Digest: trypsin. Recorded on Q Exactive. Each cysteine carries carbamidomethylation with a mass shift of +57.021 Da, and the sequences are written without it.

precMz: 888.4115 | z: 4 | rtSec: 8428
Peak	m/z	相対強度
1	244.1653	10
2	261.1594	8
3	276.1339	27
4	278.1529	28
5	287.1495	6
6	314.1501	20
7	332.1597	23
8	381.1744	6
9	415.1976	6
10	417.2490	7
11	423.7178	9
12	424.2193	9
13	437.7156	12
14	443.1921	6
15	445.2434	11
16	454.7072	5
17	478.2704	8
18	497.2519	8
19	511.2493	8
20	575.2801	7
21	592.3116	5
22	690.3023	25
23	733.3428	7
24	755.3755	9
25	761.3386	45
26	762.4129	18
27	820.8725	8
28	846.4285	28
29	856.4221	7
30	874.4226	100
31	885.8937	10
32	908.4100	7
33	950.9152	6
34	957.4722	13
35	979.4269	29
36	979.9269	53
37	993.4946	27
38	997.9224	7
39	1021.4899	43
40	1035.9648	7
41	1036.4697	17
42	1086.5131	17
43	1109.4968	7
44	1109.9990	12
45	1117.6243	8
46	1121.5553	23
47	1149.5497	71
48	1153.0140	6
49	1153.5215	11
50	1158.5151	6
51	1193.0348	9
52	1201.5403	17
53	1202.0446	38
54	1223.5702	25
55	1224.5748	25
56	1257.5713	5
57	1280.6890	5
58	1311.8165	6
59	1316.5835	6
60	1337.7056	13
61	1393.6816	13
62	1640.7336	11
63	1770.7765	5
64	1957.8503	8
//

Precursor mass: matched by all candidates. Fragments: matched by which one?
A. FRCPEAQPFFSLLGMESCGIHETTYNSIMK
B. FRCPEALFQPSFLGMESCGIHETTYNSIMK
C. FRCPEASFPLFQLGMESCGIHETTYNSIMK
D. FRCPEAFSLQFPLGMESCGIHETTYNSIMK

B, FRCPEALFQPSFLGMESCGIHETTYNSIMK. The counts of b and y ions that match are 18 for A, 27 for B, 18 for C and 20 for D.

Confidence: very high, 99%
Peak identities: 261.16 -> int LF, 276.13 -> int FQ, 278.15 -> y2, 287.15 -> b2-NH3, 314.15 -> int PSF-H2O, 332.16 -> int PSF, 381.17 -> b6++, 437.72 -> b7++, 445.24 -> int PSFL, 478.27 -> y4, 511.25 -> b8++, 575.28 -> b9++, 592.31 -> y5, 690.30 -> b5, 733.34 -> a6, 755.38 -> y6, 761.34 -> b6, 820.87 -> y14++, 846.43 -> a7, 856.42 -> y7, 874.42 -> b7, 950.92 -> y16++, 957.47 -> y8, 979.43 -> y17++, 979.93 -> y17++ isotope, 993.49 -> a8, 1021.49 -> b8, 1035.96 -> y18++, 1086.51 -> y9, 1109.50 -> y19++, 1110.00 -> y19++ isotope, 1121.56 -> a9, 1149.55 -> b9, 1153.01 -> y20++, 1153.52 -> y20++ isotope, 1193.03 -> y21-NH3++, 1201.54 -> y21++, 1202.04 -> y21++ isotope, 1223.57 -> y10, 1224.57 -> y10 isotope, 1393.68 -> y12, 1640.73 -> y14, 1957.85 -> y17